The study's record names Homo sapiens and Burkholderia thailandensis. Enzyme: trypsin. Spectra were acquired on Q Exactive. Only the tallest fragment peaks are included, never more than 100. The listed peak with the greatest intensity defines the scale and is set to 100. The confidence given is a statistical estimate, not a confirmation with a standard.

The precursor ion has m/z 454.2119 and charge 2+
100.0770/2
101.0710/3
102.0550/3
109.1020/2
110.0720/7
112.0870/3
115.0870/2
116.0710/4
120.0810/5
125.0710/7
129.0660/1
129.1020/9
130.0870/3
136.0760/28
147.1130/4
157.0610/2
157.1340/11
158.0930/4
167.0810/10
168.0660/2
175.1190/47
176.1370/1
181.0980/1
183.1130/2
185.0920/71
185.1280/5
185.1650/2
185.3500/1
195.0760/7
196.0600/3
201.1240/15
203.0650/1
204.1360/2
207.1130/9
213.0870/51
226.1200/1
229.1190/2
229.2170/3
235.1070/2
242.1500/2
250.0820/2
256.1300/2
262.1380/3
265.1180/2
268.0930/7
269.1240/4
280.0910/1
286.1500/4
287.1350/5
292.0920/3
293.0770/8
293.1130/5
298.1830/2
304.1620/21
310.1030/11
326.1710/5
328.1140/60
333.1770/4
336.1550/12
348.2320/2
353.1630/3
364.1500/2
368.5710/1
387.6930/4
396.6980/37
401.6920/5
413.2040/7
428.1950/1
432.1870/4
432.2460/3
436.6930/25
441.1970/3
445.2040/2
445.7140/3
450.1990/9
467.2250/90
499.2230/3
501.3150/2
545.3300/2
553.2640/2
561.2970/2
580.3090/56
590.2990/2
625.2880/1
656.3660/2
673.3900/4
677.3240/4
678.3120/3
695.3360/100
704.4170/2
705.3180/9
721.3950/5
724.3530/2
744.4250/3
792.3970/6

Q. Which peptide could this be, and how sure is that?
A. DPDIYER
Match confidence: secure, 99%

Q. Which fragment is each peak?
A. [(695.34, "y5"), (467.23, "y3"), (185.09, "a2"), (328.11, "b3"), (580.31, "y4"), (213.09, "b2"), (175.12, "y1"), (396.70, "y6²⁺"), (136.08, "Y immonium"), (304.16, "y2"), (201.12, "internal DI-CO"), (310.10, "b3-H2O"), (450.20, "y3-NH3"), (195.08, "b2-H2O"), (413.20, "a4"), (293.11, "internal YE"), (287.14, "y2-NH3"), (326.17, "internal PDI"), (158.09, "y1-NH3"), (677.32, "y5-H2O"), (286.15, "y2-H2O"), (387.69, "y6-H2O²⁺"), (441.20, "b4"), (102.06, "E immonium"), (678.31, "y5-NH3"), (112.09, "R-NH3 immonium"), (229.12, "internal DI"), (445.20, "precursor-H2O²⁺"), (265.12, "internal YE-CO")]

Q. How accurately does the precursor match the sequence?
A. Referenced to the computed m/z of 454.2114, the error is +1.0 ppm.

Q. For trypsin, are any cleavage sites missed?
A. None were missed.

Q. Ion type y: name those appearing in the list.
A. y1, y2, y3, y4, y5 and y6.

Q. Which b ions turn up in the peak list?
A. b2, b3 and b4.